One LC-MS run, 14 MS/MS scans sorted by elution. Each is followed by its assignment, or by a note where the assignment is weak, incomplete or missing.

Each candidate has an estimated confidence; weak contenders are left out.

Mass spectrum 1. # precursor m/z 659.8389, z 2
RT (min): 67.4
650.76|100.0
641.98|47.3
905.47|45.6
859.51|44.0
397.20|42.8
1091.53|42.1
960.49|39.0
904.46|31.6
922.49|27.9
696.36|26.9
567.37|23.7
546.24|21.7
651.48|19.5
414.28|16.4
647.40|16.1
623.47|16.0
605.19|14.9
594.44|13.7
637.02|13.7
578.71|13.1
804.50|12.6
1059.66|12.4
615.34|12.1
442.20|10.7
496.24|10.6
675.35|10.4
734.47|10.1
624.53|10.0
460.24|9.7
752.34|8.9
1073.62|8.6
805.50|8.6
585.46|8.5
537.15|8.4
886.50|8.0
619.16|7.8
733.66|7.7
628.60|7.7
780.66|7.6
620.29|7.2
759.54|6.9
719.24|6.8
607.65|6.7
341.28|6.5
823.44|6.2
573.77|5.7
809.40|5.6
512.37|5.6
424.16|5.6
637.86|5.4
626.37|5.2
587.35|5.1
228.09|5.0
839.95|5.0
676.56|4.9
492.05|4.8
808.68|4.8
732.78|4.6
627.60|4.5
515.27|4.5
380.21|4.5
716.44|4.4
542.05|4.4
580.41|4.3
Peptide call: SGTLTYEAVHQL
Estimated probability: 0.99
Fragment ions: {"397.20": "y3", "496.24": "y4", "567.37": "y5", "696.36": "y6", "859.51": "y7", "960.49": "y8", "1073.62": "y9", "460.24": "b5", "623.47": "b6", "752.34": "b7", "823.44": "b8", "922.49": "b9", "1059.66": "b10", "594.44": "b11++", "380.21": "y3-NH3", "228.09": "b3-H2O", "341.28": "b4-H2O", "442.20": "b5-H2O", "605.19": "b6-H2O", "734.47": "b7-H2O", "904.46": "b9-H2O", "650.76": "precursor-H2O++"}

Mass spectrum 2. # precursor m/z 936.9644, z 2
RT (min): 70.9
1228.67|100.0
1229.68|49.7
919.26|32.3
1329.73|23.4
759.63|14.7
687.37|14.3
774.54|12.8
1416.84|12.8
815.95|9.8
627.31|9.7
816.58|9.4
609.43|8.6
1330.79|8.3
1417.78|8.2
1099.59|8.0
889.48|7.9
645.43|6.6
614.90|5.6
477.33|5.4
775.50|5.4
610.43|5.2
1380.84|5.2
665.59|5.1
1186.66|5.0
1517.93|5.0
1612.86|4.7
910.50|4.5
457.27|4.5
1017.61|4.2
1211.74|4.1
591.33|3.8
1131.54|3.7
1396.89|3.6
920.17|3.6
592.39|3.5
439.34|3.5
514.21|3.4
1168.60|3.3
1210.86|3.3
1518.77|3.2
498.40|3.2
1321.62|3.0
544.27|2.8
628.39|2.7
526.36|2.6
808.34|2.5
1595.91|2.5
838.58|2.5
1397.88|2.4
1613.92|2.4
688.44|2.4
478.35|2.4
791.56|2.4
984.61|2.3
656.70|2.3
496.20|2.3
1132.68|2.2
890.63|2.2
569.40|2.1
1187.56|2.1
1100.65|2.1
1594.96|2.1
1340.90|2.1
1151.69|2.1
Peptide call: LEITSTPNQDSPLSE[Carbamidomethyl]GK
Estimated probability: 0.40
Close rivals: LEITSTPNQDSPLSEGK[Carbamidomethyl], 0.25
The site of the modification is ambiguous.
Fragment ions (best match): {"477.33": "y4", "687.37": "y6", "774.54": "y7", "889.48": "y8", "1017.61": "y9", "1131.54": "y10", "1228.67": "y11", "614.90": "y11++", "1329.73": "y12", "665.59": "y12++", "1416.84": "y13", "1517.93": "y14", "759.63": "y14++", "815.95": "y15++", "457.27": "b4", "544.27": "b5", "645.43": "b6", "984.61": "b9", "1099.59": "b10", "1186.66": "b11", "1396.89": "b13", "1211.74": "y11-NH3", "1612.86": "y15-H2O", "439.34": "b4-H2O", "526.36": "b5-H2O", "627.31": "b6-H2O", "838.58": "b8-H2O", "1168.60": "b11-H2O", "688.44": "y6 isotope", "775.50": "y7 isotope", "890.63": "y8 isotope", "1100.65": "b10 isotope", "1132.68": "y10 isotope", "1187.56": "b11 isotope", "1229.68": "y11 isotope", "1330.79": "y12 isotope", "1397.88": "b13 isotope", "1417.78": "y13 isotope", "1518.77": "y14 isotope"}

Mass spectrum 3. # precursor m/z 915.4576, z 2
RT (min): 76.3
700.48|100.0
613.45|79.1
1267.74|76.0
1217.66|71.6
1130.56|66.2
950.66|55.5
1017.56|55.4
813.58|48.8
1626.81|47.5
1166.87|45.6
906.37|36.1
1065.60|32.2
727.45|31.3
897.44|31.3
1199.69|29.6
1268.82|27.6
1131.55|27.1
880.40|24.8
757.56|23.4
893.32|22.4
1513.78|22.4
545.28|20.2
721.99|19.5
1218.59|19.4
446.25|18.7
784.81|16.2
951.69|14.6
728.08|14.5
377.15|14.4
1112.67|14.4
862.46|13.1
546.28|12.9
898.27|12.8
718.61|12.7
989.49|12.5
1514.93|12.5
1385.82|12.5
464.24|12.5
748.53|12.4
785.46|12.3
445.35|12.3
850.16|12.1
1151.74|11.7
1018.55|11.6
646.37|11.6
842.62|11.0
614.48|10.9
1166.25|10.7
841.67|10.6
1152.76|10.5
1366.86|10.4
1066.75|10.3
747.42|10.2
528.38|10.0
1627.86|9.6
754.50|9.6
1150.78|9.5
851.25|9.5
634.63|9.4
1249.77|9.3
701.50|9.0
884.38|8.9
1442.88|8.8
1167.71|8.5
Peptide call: [Carbamidomethyl]-FGDSVTTDHISPAGAIGK
Estimated probability: 0.65
Fragment ions: {"445.35": "y5", "613.45": "y7", "700.48": "y8", "813.58": "y9", "950.66": "y10", "1065.60": "y11", "1166.87": "y12", "1267.74": "y13", "634.63": "y13++", "1366.86": "y14", "727.45": "y15++", "377.15": "b3", "464.24": "b4", "880.40": "b8", "1017.56": "b9", "1130.56": "b10", "1217.66": "b11", "1385.82": "b13", "1442.88": "b14", "721.99": "b14++", "1513.78": "b15", "757.56": "b15++", "1626.81": "b16", "842.62": "b17++", "1249.77": "y13-H2O", "446.25": "b4-H2O", "545.28": "b5-H2O", "646.37": "b6-H2O", "747.42": "b7-H2O", "862.46": "b8-H2O", "1112.67": "b10-H2O", "1199.69": "b11-H2O", "989.49": "a9", "906.37": "precursor-H2O++", "614.48": "y7 isotope", "701.50": "y8 isotope", "951.69": "y10 isotope", "1018.55": "b9 isotope", "1066.75": "y11 isotope", "1131.55": "b10 isotope", "1167.71": "y12 isotope", "1218.59": "b11 isotope", "1268.82": "y13 isotope", "1514.93": "b15 isotope", "1627.86": "b16 isotope"}

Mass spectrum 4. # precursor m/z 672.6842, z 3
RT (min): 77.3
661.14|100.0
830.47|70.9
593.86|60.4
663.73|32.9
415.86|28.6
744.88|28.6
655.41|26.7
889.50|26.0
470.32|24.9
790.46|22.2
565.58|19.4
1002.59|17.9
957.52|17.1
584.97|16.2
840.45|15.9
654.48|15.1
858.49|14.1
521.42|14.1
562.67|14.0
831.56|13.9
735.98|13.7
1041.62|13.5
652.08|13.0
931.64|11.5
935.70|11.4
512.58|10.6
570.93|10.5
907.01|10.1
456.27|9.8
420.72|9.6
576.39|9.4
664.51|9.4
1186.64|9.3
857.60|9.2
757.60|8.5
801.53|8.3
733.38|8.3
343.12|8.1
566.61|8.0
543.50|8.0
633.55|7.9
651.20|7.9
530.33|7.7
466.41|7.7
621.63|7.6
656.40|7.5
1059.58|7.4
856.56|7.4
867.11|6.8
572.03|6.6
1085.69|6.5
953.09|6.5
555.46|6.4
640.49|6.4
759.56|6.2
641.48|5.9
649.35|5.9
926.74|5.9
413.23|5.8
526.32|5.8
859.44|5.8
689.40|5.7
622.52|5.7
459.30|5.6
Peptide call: [Carbamidomethyl]-KVDEEVTVQTPGGEMLVK
Estimated probability: 0.30
Close rivals: KVDE[Carbamidomethyl]EVTVQTPGGEMLVK, 0.15; KVDEE[Carbamidomethyl]VTVQTPGGEMLVK, 0.15; KVD[Carbamidomethyl]EEVTVQTPGGEMLVK, 0.05
The site of the modification is ambiguous.
Fragment ions (best match): {"733.38": "y7", "830.47": "y8", "415.86": "y8++", "931.64": "y9", "466.41": "y9++", "1059.58": "y10", "530.33": "y10++", "744.88": "y14++", "757.60": "b6", "858.49": "b7", "957.52": "b8", "1085.69": "b9", "543.50": "b9++", "1186.64": "b10", "593.86": "b10++", "935.70": "b17++", "521.42": "y10-H2O++", "857.60": "y16-H2O++", "840.45": "b7-H2O", "584.97": "b10-H2O++", "633.55": "b11-H2O++", "831.56": "y8 isotope", "859.44": "b7 isotope"}

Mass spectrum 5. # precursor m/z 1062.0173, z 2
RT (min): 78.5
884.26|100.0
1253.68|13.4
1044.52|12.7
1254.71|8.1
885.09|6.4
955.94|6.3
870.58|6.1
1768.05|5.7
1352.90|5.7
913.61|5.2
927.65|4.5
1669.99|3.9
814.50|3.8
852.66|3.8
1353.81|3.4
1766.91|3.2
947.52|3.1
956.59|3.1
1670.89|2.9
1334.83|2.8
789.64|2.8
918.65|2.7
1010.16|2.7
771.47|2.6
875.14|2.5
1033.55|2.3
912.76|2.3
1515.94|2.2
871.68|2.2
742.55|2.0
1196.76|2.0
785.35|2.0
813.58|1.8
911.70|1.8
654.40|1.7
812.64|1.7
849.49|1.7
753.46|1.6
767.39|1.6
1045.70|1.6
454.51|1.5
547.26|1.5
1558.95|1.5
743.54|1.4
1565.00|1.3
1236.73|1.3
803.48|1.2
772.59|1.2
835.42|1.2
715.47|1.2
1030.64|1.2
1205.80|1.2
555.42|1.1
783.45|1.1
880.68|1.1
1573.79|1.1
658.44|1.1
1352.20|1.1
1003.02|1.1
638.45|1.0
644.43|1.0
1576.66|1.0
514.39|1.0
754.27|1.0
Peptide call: LVGSPPGYVGYDEGGQLTE[Carbamidomethyl]K
Estimated probability: 0.65
Fragment ions: {"789.64": "y7", "918.65": "y8", "1033.55": "y9", "1253.68": "y11", "1352.90": "y12", "1515.94": "y13", "1669.99": "y15", "1766.91": "y16", "884.26": "y16++", "870.58": "b9", "927.65": "b10", "875.14": "y16-H2O++", "852.66": "b9-H2O", "871.68": "b9 isotope", "1254.71": "y11 isotope", "1353.81": "y12 isotope", "1670.89": "y15 isotope"}

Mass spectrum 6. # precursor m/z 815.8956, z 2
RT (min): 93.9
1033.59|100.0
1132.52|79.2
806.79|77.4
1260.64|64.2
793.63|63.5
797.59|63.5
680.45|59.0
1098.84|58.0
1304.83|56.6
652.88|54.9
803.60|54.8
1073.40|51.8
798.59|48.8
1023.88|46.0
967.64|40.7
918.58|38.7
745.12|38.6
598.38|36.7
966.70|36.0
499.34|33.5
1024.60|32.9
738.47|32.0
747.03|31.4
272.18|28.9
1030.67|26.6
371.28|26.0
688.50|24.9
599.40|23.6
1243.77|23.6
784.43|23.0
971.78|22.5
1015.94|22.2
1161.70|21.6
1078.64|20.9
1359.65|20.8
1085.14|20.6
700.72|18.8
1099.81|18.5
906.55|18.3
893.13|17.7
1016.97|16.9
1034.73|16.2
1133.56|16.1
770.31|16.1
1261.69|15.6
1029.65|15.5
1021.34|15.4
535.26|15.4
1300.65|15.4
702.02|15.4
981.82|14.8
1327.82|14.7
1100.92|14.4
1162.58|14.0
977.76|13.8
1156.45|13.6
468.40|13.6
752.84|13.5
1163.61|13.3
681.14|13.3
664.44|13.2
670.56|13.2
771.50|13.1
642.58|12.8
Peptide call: [Carbamidomethyl]-VDVQVDDGFMHIAK
Estimated probability: 0.65
Close rivals: VD[Carbamidomethyl]VQVDDGFMHIAK, 0.05
The site of the modification is ambiguous.
Fragment ions (best match): {"468.40": "y4", "599.40": "y5", "803.60": "y7", "918.58": "y8", "1033.59": "y9", "1132.52": "y10", "1260.64": "y11", "1359.65": "y12", "680.45": "y12++", "272.18": "b2", "371.28": "b3", "499.34": "b4", "598.38": "b5", "1163.61": "b10", "1300.65": "b11", "806.79": "precursor-H2O++", "1034.73": "y9 isotope", "1133.56": "y10 isotope", "1261.69": "y11 isotope"}

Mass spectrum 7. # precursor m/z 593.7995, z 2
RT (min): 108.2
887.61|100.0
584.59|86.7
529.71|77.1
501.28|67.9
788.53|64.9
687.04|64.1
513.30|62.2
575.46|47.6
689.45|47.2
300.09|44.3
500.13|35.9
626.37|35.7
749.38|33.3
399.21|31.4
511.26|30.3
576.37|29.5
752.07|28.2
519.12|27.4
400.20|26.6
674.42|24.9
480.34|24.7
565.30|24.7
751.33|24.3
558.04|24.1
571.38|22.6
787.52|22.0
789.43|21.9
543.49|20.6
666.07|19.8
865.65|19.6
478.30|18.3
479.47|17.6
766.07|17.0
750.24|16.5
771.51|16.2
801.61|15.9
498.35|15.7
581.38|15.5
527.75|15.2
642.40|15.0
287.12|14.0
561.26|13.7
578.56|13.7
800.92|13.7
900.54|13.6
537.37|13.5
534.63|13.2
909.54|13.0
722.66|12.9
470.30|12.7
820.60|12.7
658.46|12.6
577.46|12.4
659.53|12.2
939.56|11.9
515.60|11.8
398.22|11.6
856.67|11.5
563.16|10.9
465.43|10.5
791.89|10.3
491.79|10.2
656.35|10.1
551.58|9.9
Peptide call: AGGPDYLILHM
Estimated probability: 0.99
Fragment ions: {"287.12": "y2", "513.30": "y4", "626.37": "y5", "501.28": "y8++", "529.71": "y9++", "398.22": "b5", "561.26": "b6", "674.42": "b7", "787.52": "b8", "900.54": "b9", "656.35": "b7-H2O", "584.59": "precursor-H2O++"}

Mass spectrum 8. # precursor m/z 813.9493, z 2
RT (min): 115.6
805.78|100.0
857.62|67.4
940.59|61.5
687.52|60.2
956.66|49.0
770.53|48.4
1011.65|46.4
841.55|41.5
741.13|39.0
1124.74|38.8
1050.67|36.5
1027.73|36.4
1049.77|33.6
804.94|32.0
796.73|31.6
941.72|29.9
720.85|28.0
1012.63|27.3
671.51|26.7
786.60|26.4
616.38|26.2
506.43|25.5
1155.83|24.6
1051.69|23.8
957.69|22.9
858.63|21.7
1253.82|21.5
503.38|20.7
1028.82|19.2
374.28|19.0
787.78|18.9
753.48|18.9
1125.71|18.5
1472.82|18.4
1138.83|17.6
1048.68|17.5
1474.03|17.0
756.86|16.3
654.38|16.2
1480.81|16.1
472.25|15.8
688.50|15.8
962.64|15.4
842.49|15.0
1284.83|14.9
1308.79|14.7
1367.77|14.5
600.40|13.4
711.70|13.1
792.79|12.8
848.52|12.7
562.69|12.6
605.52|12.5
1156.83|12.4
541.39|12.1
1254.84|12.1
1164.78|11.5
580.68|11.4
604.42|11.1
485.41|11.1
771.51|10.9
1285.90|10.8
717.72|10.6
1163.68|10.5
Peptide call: [Delta:H(2)C(2)]-KGMEQAVAVAIENLK
Estimated probability: 0.80
Fragment ions: {"374.28": "y3", "503.38": "y4", "616.38": "y5", "687.52": "y6", "786.60": "y7", "857.62": "y8", "956.66": "y9", "1027.73": "y10", "1155.83": "y11", "1284.83": "y12", "1472.82": "y14", "472.25": "b4", "600.40": "b5", "671.51": "b6", "770.53": "b7", "841.55": "b8", "940.59": "b9", "1011.65": "b10", "1124.74": "b11", "1253.82": "b12", "1367.77": "b13", "1480.81": "b14", "741.13": "b14++", "485.41": "y4-H2O", "654.38": "b6-NH3", "753.48": "b7-NH3", "804.94": "precursor-H2O++", "688.50": "y6 isotope", "771.51": "b7 isotope", "842.49": "b8 isotope", "858.63": "y8 isotope", "941.72": "b9 isotope", "957.69": "y9 isotope", "1012.63": "b10 isotope", "1028.82": "y10 isotope", "1125.71": "b11 isotope", "1156.83": "y11 isotope", "1254.84": "b12 isotope", "1285.90": "y12 isotope"}

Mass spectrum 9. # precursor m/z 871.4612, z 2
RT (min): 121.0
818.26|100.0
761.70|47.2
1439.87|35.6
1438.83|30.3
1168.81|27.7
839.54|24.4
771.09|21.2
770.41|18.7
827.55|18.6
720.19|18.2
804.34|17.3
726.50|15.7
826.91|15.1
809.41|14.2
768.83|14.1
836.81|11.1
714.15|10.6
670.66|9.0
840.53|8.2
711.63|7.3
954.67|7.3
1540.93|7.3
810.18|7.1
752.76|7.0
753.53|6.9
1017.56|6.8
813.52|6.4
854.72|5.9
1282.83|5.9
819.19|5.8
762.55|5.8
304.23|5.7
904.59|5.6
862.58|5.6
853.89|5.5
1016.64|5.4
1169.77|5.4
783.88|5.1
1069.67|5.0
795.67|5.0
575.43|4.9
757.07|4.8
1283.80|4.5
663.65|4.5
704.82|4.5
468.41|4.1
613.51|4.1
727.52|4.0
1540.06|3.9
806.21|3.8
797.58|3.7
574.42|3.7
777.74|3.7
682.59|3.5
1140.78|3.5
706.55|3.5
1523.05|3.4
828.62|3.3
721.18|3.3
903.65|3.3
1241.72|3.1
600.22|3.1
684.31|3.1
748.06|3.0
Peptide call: HIYAQIIDDVNGVTLA
Estimated probability: 0.99
Fragment ions: {"304.23": "y3", "574.42": "y6", "903.65": "y9", "1016.64": "y10", "613.51": "b5", "726.50": "b6", "839.54": "b7", "954.67": "b8", "1069.67": "b9", "1168.81": "b10", "1282.83": "b11", "670.66": "b12++", "1438.83": "b13", "720.19": "b13++", "826.91": "b15++", "761.70": "b14-H2O++", "818.26": "b15-H2O++", "1140.78": "a10", "770.41": "y8-H2O or b14++", "862.58": "precursor-H2O++", "727.52": "b6 isotope", "840.53": "b7 isotope", "1169.77": "b10 isotope", "1283.80": "b11 isotope"}

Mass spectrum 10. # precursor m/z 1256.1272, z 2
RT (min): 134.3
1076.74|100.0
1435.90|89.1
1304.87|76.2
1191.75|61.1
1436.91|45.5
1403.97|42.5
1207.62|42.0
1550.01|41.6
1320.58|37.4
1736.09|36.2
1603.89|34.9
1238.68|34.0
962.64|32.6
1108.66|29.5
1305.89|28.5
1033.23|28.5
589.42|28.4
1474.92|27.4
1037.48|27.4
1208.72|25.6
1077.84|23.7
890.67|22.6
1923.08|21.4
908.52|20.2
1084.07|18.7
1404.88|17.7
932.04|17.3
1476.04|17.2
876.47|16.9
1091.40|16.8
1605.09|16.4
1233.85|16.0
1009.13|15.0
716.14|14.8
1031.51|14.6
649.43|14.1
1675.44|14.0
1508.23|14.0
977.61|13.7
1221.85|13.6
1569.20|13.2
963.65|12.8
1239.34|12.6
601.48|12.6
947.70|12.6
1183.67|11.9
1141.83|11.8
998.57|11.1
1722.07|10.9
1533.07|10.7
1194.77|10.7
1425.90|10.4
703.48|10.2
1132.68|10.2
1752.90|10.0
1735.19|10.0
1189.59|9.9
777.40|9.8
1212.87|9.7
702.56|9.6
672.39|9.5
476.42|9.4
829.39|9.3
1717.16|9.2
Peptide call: MVTDSDKMEAVLDNPYILITDK
Estimated probability: 0.99
Fragment ions: {"476.42": "y4", "589.42": "y5", "702.56": "y6", "962.64": "y8", "1076.74": "y9", "1191.75": "y10", "1304.87": "y11", "1403.97": "y12", "1474.92": "y13", "1603.89": "y14", "1735.19": "y15", "932.04": "y16++", "1033.23": "y18++", "649.43": "b6", "777.40": "b7", "908.52": "b8", "1037.48": "b9", "1108.66": "b10", "1207.62": "b11", "1320.58": "b12", "1435.90": "b13", "1550.01": "b14", "1923.08": "b17", "890.67": "b8-H2O", "1189.59": "b11-H2O", "963.65": "y8 isotope", "1077.84": "y9 isotope", "1208.72": "b11 isotope", "1305.89": "y11 isotope", "1404.88": "y12 isotope", "1436.91": "b13 isotope", "1476.04": "y13 isotope"}

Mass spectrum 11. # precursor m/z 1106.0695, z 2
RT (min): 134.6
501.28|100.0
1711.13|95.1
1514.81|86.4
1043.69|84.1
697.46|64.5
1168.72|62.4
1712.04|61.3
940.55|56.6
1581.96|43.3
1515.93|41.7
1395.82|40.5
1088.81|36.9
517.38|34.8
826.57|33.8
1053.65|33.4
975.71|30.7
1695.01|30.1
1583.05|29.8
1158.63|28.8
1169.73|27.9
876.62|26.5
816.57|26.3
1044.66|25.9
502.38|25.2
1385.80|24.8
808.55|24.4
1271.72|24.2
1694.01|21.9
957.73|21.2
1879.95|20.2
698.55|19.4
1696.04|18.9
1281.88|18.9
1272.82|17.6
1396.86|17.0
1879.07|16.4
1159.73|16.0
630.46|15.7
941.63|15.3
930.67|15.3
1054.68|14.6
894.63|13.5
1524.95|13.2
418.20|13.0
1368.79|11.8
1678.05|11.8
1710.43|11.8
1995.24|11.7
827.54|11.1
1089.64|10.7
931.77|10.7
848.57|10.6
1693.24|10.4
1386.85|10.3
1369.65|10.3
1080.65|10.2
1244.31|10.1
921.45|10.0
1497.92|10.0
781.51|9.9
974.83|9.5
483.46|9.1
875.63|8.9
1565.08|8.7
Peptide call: [Carbamidomethyl]-VFNVLGENIDLNEPVPADAK
Estimated probability: 0.75
Fragment ions: {"501.28": "y5", "697.46": "y7", "826.57": "y8", "940.55": "y9", "1053.65": "y10", "1168.72": "y11", "1281.88": "y12", "1395.82": "y13", "1524.95": "y14", "1581.96": "y15", "1695.01": "y16", "418.20": "b3", "517.38": "b4", "630.46": "b5", "816.57": "b7", "930.67": "b8", "1043.69": "b9", "1158.63": "b10", "1271.72": "b11", "1385.80": "b12", "1514.81": "b13", "1711.13": "b15", "1879.07": "b17", "483.46": "y5-H2O", "808.55": "y8-H2O", "1368.79": "b12-NH3", "1497.92": "b13-NH3", "1694.01": "b15-NH3", "502.38": "y5 isotope", "698.55": "y7 isotope", "827.54": "y8 isotope", "931.77": "b8 isotope", "941.63": "y9 isotope", "1044.66": "b9 isotope", "1054.68": "y10 isotope", "1159.73": "b10 isotope", "1169.73": "y11 isotope", "1272.82": "b11 isotope", "1369.65": "b12-NH3 isotope", "1386.85": "b12 isotope", "1396.86": "y13 isotope", "1515.93": "b13 isotope", "1583.05": "y15 isotope", "1696.04": "y16 isotope", "1712.04": "b15 isotope", "1879.95": "b17 isotope"}

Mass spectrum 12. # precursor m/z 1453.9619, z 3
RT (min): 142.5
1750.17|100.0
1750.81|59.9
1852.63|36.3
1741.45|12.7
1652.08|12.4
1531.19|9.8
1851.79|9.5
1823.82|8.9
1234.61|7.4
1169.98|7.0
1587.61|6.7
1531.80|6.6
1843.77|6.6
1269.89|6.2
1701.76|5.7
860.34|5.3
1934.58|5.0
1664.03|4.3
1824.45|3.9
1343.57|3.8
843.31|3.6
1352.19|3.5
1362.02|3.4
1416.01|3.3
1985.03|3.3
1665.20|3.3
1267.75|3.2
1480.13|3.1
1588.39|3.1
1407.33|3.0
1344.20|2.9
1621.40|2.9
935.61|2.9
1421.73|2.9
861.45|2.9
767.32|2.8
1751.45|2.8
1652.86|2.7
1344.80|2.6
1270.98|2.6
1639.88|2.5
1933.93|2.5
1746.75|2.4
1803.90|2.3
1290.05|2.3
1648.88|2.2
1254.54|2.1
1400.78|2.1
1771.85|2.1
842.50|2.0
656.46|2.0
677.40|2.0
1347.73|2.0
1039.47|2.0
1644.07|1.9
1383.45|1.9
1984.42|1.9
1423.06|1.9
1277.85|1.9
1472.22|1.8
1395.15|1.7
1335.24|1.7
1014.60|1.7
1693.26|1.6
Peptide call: LYDTYGFPVELTEEYAEDEN[Deamidated]MTVDHEGFEEEMNQQR at M+1
Estimated probability: 0.40
Close rivals: LYDTYGFPVELTEEYAEDENMTVDHEGFEEEMN[Deamidated]QQR at M+1, 0.30; LYDTYGFPVELTEEYAEDENMTVDHEGFEEEMNQ[Deamidated]QR at M+1, 0.10; LYDTYGFPVELTEEYAEDENMTVDHEGFEEEMNQQ[Deamidated]R at M+1, 0.10
Fragment ions (best match): {"767.32": "y12++", "1169.98": "y19++", "1234.61": "y20++", "1269.89": "y21++", "1531.19": "y25++", "1587.61": "y26++", "1652.08": "y27++", "1701.76": "y28++", "1750.17": "y29++", "1823.82": "y30++", "1852.63": "y31++", "1933.93": "y32++", "860.34": "b7", "1741.45": "y29-H2O++", "861.45": "b7 isotope"}

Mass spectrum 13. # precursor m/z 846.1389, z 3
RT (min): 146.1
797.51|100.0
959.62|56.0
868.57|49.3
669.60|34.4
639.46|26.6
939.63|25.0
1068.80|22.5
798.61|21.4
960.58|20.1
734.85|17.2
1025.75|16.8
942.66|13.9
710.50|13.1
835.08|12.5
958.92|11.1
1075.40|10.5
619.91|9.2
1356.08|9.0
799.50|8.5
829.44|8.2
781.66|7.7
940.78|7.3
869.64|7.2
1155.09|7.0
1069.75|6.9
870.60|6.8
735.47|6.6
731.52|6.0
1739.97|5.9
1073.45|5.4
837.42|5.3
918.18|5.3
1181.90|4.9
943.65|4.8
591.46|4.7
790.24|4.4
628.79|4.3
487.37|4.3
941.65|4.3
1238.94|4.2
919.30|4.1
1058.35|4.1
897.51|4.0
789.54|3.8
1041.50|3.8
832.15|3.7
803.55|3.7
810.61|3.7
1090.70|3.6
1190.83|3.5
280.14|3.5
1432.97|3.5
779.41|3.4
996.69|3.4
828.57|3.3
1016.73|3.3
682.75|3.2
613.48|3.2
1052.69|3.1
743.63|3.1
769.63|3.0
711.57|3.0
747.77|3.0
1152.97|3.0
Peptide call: VFAENGDLIPVTVIEAAPNVVLQK
Estimated probability: 0.90
Fragment ions: {"487.37": "y4", "797.51": "y7", "868.57": "y8", "939.63": "y9", "1068.80": "y10", "1181.90": "y11", "591.46": "y11++", "789.54": "y15++", "959.62": "b9", "1356.08": "b13", "734.85": "b14++", "835.08": "b16++", "1739.97": "b17", "1025.75": "b20++", "1075.40": "b21++", "828.57": "b8-H2O", "829.44": "b8-NH3", "942.66": "b9-NH3", "619.91": "b12-H2O++", "669.60": "b13-H2O++", "1016.73": "b20-H2O++", "798.61": "y7 isotope", "869.64": "y8 isotope", "940.78": "y9 isotope", "943.65": "b9-NH3 isotope", "960.58": "b9 isotope", "1069.75": "y10 isotope"}

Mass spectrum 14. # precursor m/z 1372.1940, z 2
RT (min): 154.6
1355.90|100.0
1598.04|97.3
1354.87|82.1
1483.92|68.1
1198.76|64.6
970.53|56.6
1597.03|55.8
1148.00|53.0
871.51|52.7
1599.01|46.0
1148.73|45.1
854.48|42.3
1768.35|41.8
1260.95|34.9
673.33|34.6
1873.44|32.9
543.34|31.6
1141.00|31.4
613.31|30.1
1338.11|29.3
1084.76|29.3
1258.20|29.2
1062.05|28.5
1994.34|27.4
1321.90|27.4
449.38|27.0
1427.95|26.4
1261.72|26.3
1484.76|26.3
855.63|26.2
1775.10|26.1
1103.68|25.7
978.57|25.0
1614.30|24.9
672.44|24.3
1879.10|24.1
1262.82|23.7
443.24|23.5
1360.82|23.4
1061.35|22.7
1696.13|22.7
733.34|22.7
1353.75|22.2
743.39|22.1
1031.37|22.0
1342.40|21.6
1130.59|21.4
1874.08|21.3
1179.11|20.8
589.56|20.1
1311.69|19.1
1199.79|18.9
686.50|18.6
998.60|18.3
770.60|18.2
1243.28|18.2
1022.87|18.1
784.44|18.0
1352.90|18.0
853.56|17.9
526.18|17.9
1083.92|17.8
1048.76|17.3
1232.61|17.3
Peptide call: none found

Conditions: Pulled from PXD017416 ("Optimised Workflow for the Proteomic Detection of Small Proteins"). The sample was sourced from Bacillus subtilis subsp. subtilis str. 168. Sample details: strain: 168 trp+; material: cells; extract: trypsin digest; method: LTQ Orbitrap Elite, CID. Proteins were proteolysed with trypsin. Peptide fragmentation: CID. Low-resolution MS/MS; allow 0.5 m/z on fragment masses.